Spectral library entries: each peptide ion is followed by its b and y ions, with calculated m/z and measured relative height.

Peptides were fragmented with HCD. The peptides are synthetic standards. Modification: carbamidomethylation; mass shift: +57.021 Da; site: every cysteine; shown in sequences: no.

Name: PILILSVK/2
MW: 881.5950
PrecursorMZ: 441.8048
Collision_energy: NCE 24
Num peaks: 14
147.113 6 y1
211.144 37 b2
246.181 2 y2
324.228 10 b3
333.213 4 y3
336.736 1 y6^2
393.278 1 y7^2
437.312 5 b4
446.297 9 y4
550.396 2 b5
559.381 16 y5
637.428 2 b6
672.465 100 y6
785.549 24 y7

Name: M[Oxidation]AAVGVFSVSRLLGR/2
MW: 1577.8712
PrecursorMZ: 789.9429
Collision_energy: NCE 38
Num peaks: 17
175.119 100 y1
219.080 85 b2
232.140 21 y2
290.117 58 b3
345.224 9 y3
400.759 11 y7^2
458.309 26 y4
517.809 13 y9^2
595.854 23 y11^2
645.388 29 y12^2
680.907 33 y13^2
716.425 79 y14^2
887.542 12 y8
1034.611 54 y9
1133.679 13 y10
1190.700 33 y11
1289.769 9 y12

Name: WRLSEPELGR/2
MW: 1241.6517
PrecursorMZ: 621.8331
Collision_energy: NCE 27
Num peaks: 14
175.119 26 y1
232.140 4 y2
343.188 21 b2
345.224 74 y3
506.267 4 b8^2
528.793 6 y9^2
571.320 100 y5
672.346 87 b5
700.362 4 y6
787.394 17 y7
898.442 58 b7
900.479 56 y8
1011.526 15 b8
1068.547 17 b9

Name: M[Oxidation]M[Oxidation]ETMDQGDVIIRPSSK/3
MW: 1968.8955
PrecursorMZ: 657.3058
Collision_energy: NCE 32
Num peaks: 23
147.113 19 y1
295.078 40 b2
400.753 20 y7^2
418.230 29 y4
424.121 16 b3
450.287 23 y8^2
525.168 21 b4
536.311 17 y10^2
574.331 43 y5
600.341 19 y11^2
656.209 6 b5
657.854 85 y12^2
687.415 87 y6
723.375 26 y13^2
771.236 17 b6
773.898 49 y14^2
800.499 100 y7
838.420 39 y15^2
899.567 44 y8
911.937 5 y16^2
1014.594 17 y9
1071.343 15 b9
1071.616 42 y10

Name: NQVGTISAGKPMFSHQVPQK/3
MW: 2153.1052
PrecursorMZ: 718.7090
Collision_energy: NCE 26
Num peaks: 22
147.113 3 y1
243.109 58 b2
342.177 25 b3
372.224 19 y3
399.199 2 b4
412.225 1 y7^2
471.293 2 y4
500.246 3 b5
599.805 7 y10^2
613.330 3 b6
692.364 6 y12^2
727.882 9 y13^2
771.398 30 y14^2
771.400 30 b8
823.442 1 y7
827.940 13 y15^2
878.464 13 y16^2
891.951 4 b17^2
906.975 100 y17^2
956.509 71 y18^2
956.516 71 b10
1198.604 13 y10

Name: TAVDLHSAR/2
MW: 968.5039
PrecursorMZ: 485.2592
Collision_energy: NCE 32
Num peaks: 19
173.092 76 b2
175.119 9 y1
235.627 13 y4^2
246.156 4 y2
272.160 7 b3
292.169 21 y5^2
333.188 29 y3
349.683 23 y6^2
387.187 12 b4
399.217 52 y7^2
434.735 21 y8^2
470.247 54 y4
500.271 1 b5
583.331 51 y5
637.330 2 b6
698.358 100 y6
724.362 1 b7
797.426 65 y7
868.464 6 y8

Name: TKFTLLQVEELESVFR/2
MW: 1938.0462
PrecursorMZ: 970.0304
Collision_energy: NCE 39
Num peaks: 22
175.119 82 y1
230.150 93 b2
322.187 23 y2
377.218 61 b3
421.256 16 y3
478.266 23 b4
508.288 90 y4
554.288 4 y9^2
591.350 17 b5
637.330 22 y5
704.434 10 b6
750.414 60 y6
832.493 4 b7
879.457 53 y7
1008.500 71 y8
1107.568 80 y9
1235.627 87 y10
1348.711 100 y11
1461.795 36 y12
1518.805 5 b13
1562.842 34 y13
1709.911 22 y14

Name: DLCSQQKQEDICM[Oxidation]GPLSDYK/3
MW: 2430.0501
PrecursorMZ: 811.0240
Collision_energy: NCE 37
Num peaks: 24
147.113 35 y1
229.118 40 b2
310.176 100 y2
361.690 4 y6^2
389.149 39 b3
425.203 26 y3
476.181 9 b4
512.235 50 y4
543.733 8 y9^2
604.240 9 b5
625.319 9 y5
722.372 44 y6
732.298 10 b6
779.393 88 y7
850.387 6 y14^2
860.393 11 b7
914.416 4 y15^2
926.429 25 y8
988.452 11 b8
1086.459 21 y9
1117.494 14 b9
1199.543 6 y10
1232.521 29 b10
1443.613 5 y12

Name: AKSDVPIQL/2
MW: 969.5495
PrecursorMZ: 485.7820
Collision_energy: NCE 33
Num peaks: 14
132.102 35 y1
200.139 13 b2
260.160 32 y2
287.171 2 b3
299.663 32 b6^2
356.205 4 b7^2
373.245 1 y3
402.198 16 b4
420.235 2 b8^2
470.297 20 y4
501.267 100 b5
598.320 44 b6
711.404 49 b7
839.462 11 b8

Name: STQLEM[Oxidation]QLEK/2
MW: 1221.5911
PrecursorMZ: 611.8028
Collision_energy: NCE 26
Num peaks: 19
147.113 19 y1
189.087 24 b2
276.155 18 y2
317.146 26 b3
389.239 11 y3
397.192 3 y6^2
430.230 14 b4
517.298 13 y4
517.763 38 y8^2
559.272 7 b5
568.287 9 y9^2
664.333 33 y5
706.308 3 b6
793.376 88 y6
834.366 3 b7
906.460 100 y7
947.450 5 b8
1034.519 38 y8
1076.493 4 b9

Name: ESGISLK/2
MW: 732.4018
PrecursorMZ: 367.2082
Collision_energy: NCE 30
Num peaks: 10
147.113 56 y1
217.082 1 b2
230.660 2 y4^2
260.197 22 y2
302.687 4 y6^2
347.229 100 y3
387.187 1 b4
460.313 13 y4
517.334 42 y5
604.366 14 y6